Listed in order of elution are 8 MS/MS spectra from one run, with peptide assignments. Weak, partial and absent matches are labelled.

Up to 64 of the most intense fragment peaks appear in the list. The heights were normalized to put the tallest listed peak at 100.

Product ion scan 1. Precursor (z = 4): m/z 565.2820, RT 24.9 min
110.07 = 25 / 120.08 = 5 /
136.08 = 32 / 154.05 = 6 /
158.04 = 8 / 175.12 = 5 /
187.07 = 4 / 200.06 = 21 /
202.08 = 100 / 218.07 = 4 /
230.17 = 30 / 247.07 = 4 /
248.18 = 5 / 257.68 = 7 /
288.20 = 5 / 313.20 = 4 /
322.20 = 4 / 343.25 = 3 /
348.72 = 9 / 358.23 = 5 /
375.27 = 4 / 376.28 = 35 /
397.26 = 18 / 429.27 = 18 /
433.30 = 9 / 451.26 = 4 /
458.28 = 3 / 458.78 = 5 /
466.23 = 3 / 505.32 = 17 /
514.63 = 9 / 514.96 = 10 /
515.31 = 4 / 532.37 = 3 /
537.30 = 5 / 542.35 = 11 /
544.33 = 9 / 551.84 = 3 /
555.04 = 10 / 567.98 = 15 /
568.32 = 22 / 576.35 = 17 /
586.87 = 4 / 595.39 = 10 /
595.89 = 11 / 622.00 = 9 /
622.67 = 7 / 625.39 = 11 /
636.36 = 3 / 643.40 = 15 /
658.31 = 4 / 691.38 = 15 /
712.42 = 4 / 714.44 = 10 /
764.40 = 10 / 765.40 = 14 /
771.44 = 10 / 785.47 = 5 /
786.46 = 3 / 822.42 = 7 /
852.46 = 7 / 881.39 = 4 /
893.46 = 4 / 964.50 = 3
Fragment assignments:
376.28,y1
505.32,y2
576.35,y3
691.38,y4
822.42,y5
893.46,y6
964.50,y7
358.23,b1
429.27,b2
542.35,b3
643.40,b4
714.44,b5
785.47,b6
625.39,b4-18
230.17,tag ion
Top candidate: (+229.16)-QAITAAGSGC(+57.02)M(+15.99)AAMDAEK(+229.16) at M+1 (very strong)
Bond coverage: 13 of 17

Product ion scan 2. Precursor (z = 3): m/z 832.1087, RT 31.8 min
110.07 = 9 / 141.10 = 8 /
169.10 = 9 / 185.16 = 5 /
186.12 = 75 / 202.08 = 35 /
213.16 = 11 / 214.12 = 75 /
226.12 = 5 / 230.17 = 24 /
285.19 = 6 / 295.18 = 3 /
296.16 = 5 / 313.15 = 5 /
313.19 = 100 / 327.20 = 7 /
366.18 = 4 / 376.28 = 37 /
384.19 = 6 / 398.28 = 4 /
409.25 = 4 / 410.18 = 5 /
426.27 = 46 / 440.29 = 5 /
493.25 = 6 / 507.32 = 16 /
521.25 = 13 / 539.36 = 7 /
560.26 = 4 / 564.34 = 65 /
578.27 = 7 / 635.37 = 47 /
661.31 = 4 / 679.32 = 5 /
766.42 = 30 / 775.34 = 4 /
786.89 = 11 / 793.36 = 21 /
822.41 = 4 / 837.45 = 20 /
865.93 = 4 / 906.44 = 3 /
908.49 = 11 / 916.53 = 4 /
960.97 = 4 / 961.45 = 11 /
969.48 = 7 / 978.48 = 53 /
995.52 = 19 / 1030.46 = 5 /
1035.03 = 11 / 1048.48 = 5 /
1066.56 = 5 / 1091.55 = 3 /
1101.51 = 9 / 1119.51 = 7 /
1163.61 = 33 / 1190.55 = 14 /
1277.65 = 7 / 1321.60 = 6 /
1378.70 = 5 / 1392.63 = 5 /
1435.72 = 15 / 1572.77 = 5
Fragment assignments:
376.28,y1
507.32,y2
564.34,y3
635.37,y4
766.42,y5
837.45,y6
908.49,y7
995.52,y8
1066.56,y9
1163.61,y10
1277.65,y11
1378.70,y12
1435.72,y13
1572.77,y14
786.89,y14^2+
822.41,y15^2+
865.93,y16^2+
978.48,y18^2+
1035.03,y19^2+
214.12,b2
313.19,b3
426.27,b4
539.36,b5
969.48,y18-18^2+
295.18,b3-18
296.16,b3-17
409.25,b4-17
186.12,a2
285.19,a3
398.28,a4
141.10,internal-PA-28
169.10,internal-PA
185.16,internal-VL-28
213.16,internal-VL
226.12,internal-PQ
313.15,internal-PQS
384.19,internal-PQSA
410.18,internal-HGTN
521.25,internal-PQSAH
578.27,internal-PQSAHG
110.07,Imm-H
230.17,tag ion
Top candidate: NVVLIPQSAHGTNPASAAMAGMK(+229.16) (very strong)
Bond coverage: 20 of 22

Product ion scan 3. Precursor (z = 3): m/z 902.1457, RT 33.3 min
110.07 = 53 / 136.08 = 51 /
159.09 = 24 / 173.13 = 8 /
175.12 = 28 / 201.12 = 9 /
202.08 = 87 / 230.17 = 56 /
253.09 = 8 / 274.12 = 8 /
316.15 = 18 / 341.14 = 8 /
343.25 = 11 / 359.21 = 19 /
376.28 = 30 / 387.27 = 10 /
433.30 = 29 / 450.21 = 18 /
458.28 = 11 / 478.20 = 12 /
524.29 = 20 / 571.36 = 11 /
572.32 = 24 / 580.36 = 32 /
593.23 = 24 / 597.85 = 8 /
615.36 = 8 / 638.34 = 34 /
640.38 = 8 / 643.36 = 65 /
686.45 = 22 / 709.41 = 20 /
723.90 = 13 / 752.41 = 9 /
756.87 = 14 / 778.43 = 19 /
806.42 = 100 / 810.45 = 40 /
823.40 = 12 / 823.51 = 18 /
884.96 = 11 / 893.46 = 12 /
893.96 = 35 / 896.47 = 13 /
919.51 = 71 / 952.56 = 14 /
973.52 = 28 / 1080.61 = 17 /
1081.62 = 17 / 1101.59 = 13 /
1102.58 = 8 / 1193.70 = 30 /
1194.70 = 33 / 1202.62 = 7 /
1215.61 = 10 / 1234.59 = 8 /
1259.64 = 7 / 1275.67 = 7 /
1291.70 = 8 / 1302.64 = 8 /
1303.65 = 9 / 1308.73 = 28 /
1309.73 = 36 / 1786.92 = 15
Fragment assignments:
175.12,y1
387.27,y3
686.45,y6
823.51,y7
952.56,y8
1080.61,y9
1193.70,y10
1308.73,y11
893.46,y16^2+
359.21,b1
458.28,b2
572.32,b3
643.36,b4
806.42,b5
919.51,b6
1202.62,b9
1259.64,b10
1291.70,y11-17
884.96,y16-17^2+
615.36,a4
778.43,a5
896.47,precursor-17^3+
173.13,internal-SI-28
201.12,internal-SI
253.09,internal-HN(+0.98)
341.14,internal-PGEG
478.20,internal-PGEGH
593.23,internal-PGEGHN(+0.98)
110.07,Imm-H
136.08,Imm-Y
230.17,tag ion
1081.62,y9 isotope
1194.70,y10 isotope
1309.73,y11 isotope
Top candidate: (+229.16)-EVNAYIPGEGHN(+0.98)LQEHSIVLVR (very strong)
Bond coverage: 16 of 21

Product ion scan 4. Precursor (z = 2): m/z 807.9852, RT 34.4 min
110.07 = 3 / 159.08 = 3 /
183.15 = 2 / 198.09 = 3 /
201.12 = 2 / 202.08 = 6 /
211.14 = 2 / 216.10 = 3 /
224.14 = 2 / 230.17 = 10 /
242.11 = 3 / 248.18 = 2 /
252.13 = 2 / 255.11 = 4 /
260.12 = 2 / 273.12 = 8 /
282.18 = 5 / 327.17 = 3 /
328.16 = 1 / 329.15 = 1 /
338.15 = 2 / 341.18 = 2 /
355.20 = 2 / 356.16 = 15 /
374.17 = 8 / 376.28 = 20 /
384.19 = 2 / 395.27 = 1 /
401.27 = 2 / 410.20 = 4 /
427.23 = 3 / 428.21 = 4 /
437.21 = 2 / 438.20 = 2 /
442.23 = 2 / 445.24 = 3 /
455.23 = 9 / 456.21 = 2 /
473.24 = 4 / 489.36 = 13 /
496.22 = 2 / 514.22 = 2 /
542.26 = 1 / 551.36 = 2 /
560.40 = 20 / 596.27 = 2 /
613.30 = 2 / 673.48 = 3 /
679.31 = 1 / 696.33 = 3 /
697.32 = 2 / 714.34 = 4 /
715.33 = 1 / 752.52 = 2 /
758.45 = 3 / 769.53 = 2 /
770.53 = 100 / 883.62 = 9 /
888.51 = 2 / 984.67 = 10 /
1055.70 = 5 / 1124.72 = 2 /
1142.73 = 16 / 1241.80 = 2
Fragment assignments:
376.28,y1
489.36,y2
560.40,y3
673.48,y4
770.53,y5
883.62,y6
984.67,y7
1055.70,y8
1142.73,y9
1241.80,y10
159.08,b2
273.12,b3
374.17,b4
473.24,b5
1124.72,y9-18
255.11,b3-18
356.16,b4-18
455.23,b5-18
456.21,b5-17
542.26,b6-18
613.30,b7-18
714.34,b8-18
715.33,b8-17
445.24,a5
183.15,internal-IP-28
198.09,internal-NT-18
201.12,internal-TV
211.14,internal-IP
216.10,internal-NT
242.11,internal-SAT-18
260.12,internal-SAT
282.18,internal-PIA
395.27,internal-IPIA
230.17,tag ion
Top candidate: TGNTVSATIPIALK(+229.16) (very strong)
Bond coverage: 12 of 13

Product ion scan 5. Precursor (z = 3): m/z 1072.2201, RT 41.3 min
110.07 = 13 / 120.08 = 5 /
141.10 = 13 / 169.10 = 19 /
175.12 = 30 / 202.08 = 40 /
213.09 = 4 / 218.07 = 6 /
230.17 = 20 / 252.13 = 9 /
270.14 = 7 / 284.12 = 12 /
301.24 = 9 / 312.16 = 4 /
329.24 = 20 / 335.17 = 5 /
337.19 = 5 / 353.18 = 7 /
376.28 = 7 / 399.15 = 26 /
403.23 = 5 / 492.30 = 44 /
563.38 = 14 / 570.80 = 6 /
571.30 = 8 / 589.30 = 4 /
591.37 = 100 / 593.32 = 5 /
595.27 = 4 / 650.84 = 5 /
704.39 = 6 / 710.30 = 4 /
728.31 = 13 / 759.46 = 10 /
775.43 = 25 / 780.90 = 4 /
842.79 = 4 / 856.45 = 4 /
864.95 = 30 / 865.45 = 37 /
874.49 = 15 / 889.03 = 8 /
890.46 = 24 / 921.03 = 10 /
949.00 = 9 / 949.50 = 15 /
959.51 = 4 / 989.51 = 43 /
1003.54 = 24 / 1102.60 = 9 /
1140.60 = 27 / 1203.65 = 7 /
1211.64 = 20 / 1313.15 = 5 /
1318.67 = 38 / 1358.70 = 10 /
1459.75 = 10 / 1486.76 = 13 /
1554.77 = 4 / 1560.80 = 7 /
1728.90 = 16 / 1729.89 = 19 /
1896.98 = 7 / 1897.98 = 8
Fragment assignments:
175.12,y1
403.23,y3
704.39,y6
775.43,y7
890.46,y8
1003.54,y9
1140.60,y10
570.80,y10^2+
1211.64,y11
1358.70,y12
1459.75,y13
1560.80,y14
780.90,y14^2+
1728.90,y16
864.95,y16^2+
1896.98,y18
949.00,y18^2+
329.24,b1
492.30,b2
591.37,b3
759.46,b5
874.49,b6
989.51,b7
1102.60,b8
1203.65,b9
1318.67,b10
1486.76,b12
301.24,a1
563.38,a3
141.10,internal-PA-28
169.10,internal-PA
213.09,internal-DP
252.13,internal-PAT-18
270.14,internal-PAT
284.12,internal-PAD
337.19,internal-PAPA
399.15,internal-PADD
589.30,internal-PATTFA
110.07,Imm-H
120.08,Imm-F
230.17,tag ion
571.30,y10^2+ isotope
865.45,y16^2+ isotope
949.50,y18^2+ isotope
1729.89,y16 isotope
1897.98,y18 isotope
Top candidate: (+229.16)-VYVPADDLTDPAPATTFAHLDATTVLDR (very strong)
Bond coverage: 21 of 27
Peptide ends: one end was not made by the enzyme

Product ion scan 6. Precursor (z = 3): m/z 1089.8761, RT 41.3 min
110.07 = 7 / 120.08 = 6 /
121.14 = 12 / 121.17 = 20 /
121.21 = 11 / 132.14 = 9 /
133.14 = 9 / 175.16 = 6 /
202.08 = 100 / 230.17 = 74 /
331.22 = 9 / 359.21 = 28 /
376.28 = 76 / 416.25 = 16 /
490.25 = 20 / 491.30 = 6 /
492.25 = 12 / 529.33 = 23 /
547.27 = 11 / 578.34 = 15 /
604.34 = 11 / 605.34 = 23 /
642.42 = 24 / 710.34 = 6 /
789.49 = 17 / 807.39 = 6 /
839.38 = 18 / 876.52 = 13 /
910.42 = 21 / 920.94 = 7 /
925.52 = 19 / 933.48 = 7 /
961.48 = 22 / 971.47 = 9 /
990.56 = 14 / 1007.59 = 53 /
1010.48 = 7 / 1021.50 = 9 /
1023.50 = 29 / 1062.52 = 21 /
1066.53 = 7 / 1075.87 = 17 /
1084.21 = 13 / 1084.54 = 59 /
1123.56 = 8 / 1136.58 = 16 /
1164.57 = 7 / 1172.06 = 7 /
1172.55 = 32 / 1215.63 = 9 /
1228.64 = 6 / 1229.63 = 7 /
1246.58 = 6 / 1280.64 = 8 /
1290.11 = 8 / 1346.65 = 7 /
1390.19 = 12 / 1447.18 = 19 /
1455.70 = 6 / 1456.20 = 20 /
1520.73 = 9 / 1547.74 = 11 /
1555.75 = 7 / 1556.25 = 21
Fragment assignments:
376.28,y1
491.30,y2
578.34,y3
925.52,y6
1228.64,y9
1066.53,y17^2+
359.21,b1
490.25,b2
547.27,b3
710.34,b4
839.38,b5
910.42,b6
1023.50,b7
1136.58,b8
331.22,a1
1084.21,precursor-17^3+
120.08,Imm-F
230.17,tag ion
1229.63,y9 isotope
Top candidate: (+229.16)-EMGYEAIIINNNPETVSTDFSISDK(+229.16) with a sodium ion in place of a proton (+21.982 Da) (unlocalised) (strong)

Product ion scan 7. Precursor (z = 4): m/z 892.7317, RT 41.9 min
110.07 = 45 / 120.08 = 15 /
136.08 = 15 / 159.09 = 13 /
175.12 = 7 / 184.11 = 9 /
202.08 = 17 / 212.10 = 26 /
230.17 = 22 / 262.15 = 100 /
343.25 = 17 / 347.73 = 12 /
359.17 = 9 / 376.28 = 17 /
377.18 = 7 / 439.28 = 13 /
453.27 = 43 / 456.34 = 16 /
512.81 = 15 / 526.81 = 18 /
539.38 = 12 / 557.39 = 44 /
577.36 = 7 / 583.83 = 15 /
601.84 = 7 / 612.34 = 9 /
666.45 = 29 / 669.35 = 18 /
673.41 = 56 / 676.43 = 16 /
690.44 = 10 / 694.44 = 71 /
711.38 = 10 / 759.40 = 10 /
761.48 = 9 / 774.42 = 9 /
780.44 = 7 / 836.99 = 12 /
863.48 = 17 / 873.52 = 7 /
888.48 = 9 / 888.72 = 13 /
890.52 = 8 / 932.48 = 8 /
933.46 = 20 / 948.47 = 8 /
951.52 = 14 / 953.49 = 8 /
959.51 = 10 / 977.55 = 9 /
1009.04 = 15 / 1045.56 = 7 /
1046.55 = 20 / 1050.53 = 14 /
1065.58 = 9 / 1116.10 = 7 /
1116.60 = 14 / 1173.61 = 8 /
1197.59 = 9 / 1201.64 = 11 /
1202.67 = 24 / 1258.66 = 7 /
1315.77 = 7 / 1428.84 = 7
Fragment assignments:
376.28,y1
673.41,y4
873.52,y6
577.36,b3
690.44,b4
761.48,b5
890.52,b6
977.55,b7
110.07,Imm-H
120.08,Imm-F
230.17,tag ion
Top candidate: (+229.16)-VFTLAESLGGVESLAN(+0.98)HPALM(+15.99)THASIPAEK(+229.16) at M+2 (moderate)

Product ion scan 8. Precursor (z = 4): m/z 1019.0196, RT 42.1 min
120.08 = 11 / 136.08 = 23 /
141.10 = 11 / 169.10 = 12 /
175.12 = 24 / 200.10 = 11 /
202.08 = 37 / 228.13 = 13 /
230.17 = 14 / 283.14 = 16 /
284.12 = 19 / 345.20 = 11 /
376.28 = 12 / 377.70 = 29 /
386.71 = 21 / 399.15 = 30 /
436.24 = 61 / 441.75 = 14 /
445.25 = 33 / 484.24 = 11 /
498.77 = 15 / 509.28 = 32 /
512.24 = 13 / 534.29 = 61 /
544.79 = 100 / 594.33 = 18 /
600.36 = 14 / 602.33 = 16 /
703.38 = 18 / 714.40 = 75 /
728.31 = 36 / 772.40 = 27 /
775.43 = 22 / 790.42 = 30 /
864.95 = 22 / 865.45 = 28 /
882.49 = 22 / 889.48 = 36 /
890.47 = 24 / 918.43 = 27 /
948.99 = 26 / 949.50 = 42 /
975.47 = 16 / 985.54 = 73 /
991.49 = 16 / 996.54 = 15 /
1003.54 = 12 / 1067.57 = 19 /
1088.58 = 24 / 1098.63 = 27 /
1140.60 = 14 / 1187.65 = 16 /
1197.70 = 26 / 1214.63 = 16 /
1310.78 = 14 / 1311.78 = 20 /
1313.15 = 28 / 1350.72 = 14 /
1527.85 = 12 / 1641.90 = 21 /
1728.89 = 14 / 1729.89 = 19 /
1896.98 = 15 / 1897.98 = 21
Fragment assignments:
175.12,y1
775.43,y7
890.47,y8
1003.54,y9
1140.60,y10
1728.89,y16
864.95,y16^2+
1896.98,y18
948.99,y18^2+
345.20,b1
602.33,b4
703.38,b5
790.42,b6
889.48,b7
1088.58,b9
1187.65,b10
1350.72,b11
772.40,b6-18
284.12,internal-PAD
399.15,internal-PADD
512.24,internal-PADDL
120.08,Imm-F
136.08,Imm-Y
230.17,tag ion
865.45,y16^2+ isotope
949.50,y18^2+ isotope
1729.89,y16 isotope
1897.98,y18 isotope
Top candidate: (+229.16)-N(+0.98)GSITSVQAVYVPADDLTDPAPATTFAHLDATTVLDR (strong)
Bond coverage: 15 of 36

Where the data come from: The material is from Chryseobacterium sp. P567. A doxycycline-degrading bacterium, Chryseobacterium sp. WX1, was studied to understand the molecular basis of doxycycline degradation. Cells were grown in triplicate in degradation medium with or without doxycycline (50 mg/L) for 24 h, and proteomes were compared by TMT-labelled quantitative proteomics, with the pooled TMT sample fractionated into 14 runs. Conditions of this sample: strain: WX1; material: cells; time: 24 h; medium: doxycycline degradation medium. Cleavage enzyme: trypsin. Mass spectrometer: Orbitrap Exploris 480. Fragmentation method: HCD.